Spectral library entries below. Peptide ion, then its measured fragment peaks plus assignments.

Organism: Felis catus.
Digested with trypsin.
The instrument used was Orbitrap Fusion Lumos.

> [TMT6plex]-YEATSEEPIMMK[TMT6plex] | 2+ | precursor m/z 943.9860
100.471[7.9]; 112.947[9.0]
124.364[9.9]; 124.841[9.0]
125.077[11.3]; 125.690[12.1]
131.255[11.7]; 138.680[9.5]
148.622[14.2]; 149.629[12.7]
153.582[14.2]; 158.839[10.8]
178.241[29.4]; 230.169[100.0] "tag ion"
233.939[13.6]; 319.453[16.0]
365.240[18.0] "a1"; 376.274[52.6] "y1"
382.345[15.1]; 386.538[16.0]
393.232[19.1] "b1"; 494.282[20.4] "a2"
495.866[14.2]; 507.316[34.9] "y2"
519.044[15.6]; 522.275[59.4] "b2"
593.313[36.1] "b3"; 638.354[27.6] "y3"
648.669[15.0]; 689.936[15.8]
694.361[35.8] "b4"; 781.386[28.2] "b5"
848.492[70.5] "y5"; 886.622[14.5]
910.436[44.8] "b6"; 911.995[23.7]
934.977[25.4] "precursor-H2O^2"; 1039.474[97.1] "b7"
1136.516[17.4] "b8"; 1193.609[21.8] "y8"
1380.644[25.8] "b10"; 1541.243[17.4]
1768.886[15.3]
P(correct): 99%